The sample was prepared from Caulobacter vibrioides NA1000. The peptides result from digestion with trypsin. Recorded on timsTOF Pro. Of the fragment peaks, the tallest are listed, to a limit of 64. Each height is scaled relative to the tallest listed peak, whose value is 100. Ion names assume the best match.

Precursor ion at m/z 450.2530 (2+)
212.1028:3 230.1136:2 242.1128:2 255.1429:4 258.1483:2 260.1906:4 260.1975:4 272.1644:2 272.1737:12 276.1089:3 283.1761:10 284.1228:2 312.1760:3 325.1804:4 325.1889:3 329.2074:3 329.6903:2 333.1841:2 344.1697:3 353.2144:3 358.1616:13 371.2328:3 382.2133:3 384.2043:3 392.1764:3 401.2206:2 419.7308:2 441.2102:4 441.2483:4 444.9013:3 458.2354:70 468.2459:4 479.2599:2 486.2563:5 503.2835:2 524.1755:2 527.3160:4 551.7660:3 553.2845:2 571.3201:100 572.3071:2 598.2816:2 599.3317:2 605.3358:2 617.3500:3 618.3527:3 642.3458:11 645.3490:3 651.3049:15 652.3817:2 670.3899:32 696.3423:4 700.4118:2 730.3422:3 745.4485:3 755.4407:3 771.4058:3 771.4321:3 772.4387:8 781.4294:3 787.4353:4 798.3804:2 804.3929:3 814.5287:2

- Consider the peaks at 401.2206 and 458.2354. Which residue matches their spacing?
  Subtraction gives 57.0148, which matches the residue mass of glycine (G) (57.0215).

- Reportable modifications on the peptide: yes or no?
  No.

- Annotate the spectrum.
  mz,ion
272.1737,y2 +PR
401.2206,y3 +E
458.2354,y4 +G
571.3201,y5 +L
670.3899,y6 +V
771.4321,y7 +T
230.1136,b3 +GAT
255.1429,y2-NH3
441.2102,y4-NH3
652.3817,y6-H2O
212.1028,b3-H2O
441.2483,parent-H2O^2
284.1228,internal GEP

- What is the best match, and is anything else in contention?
  - GATVLGEPR 99%

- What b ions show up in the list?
  b3.

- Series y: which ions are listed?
  y2, y3, y4, y5, y6 and y7.

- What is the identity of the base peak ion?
  Ion y5 is the peak at m/z 571.3201: the last 5 residues (LGEPR), charge 1+.

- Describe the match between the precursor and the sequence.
  The expected m/z is 450.2509, making the error +4.7 ppm.